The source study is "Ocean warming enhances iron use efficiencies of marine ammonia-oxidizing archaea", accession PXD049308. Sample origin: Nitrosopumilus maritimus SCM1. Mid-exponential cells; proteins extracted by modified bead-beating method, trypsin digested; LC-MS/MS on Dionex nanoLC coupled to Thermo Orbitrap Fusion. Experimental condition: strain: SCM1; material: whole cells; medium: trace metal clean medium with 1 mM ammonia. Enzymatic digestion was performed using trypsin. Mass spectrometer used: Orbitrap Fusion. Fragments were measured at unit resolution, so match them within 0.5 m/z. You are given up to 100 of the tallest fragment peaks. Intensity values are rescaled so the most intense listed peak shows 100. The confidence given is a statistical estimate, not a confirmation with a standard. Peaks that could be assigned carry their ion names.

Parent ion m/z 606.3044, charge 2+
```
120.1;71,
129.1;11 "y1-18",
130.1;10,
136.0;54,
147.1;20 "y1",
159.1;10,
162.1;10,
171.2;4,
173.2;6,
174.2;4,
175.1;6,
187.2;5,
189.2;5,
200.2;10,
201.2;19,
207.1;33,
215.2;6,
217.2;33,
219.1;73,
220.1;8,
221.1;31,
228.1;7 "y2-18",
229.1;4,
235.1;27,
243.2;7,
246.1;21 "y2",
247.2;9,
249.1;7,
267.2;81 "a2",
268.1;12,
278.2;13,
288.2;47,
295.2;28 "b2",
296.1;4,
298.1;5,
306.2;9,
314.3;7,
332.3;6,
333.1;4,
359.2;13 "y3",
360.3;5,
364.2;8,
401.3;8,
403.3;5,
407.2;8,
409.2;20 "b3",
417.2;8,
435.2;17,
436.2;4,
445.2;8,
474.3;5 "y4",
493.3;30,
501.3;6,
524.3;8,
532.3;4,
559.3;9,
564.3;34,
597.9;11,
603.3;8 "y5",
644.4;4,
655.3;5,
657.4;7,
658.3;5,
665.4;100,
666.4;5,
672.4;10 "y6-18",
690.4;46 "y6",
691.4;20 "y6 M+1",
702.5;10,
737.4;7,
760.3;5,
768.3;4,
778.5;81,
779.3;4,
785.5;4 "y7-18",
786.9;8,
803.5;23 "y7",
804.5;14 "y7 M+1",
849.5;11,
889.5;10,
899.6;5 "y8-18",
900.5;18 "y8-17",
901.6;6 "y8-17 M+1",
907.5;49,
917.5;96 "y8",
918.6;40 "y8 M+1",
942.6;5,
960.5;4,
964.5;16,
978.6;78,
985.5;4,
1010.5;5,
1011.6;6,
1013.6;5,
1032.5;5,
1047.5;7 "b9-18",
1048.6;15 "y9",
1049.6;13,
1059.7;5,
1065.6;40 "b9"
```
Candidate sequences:
1. YMNLSEDIVK (99%)
Calculated mass: 1210.5904 Da
Precursor error: +3.2 ppm
Explained intensity: 32%
Cleavages seen: 9 of 9
From protein: 3-methyl-2-oxobutanoate hydroxymethyltransferase (panB, A9A2T9)
Residues: 233-242
Species: Nitrosopumilus maritimus
Stretches of unproven order: none